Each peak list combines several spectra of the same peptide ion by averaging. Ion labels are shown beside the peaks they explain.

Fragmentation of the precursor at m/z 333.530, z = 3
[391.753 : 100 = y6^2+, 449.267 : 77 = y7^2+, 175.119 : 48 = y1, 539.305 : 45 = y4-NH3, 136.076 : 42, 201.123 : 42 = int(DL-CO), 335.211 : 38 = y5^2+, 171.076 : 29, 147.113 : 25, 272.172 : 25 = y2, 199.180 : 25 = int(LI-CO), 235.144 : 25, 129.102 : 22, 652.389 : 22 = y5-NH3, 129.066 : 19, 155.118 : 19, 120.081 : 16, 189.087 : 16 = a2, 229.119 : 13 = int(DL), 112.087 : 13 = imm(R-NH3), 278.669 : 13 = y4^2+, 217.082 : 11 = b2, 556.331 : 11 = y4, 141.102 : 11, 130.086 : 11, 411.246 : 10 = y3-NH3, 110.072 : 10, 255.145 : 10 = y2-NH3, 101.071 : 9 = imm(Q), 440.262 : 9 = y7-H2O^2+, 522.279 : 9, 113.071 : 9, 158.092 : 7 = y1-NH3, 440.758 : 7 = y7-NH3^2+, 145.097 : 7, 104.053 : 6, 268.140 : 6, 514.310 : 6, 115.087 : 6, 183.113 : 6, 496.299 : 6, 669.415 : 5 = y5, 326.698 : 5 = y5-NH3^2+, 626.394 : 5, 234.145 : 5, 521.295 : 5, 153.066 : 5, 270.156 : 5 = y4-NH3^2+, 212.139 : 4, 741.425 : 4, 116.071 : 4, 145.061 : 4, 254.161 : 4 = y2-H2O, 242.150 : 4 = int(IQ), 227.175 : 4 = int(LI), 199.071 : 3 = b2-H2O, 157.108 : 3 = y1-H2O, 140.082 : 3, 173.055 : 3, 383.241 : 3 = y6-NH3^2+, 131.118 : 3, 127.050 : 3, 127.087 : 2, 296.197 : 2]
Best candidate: TDLIQRPR, 0.99
Modified residues: none; Chemical formula: C42H75N15O13; Calculated mass: 997.5669 Da; Species: Escherichia coli; Order not shown by the fragments: Q5-R6

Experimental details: Sample from Escherichia coli. Ion dissociation was performed by HCD.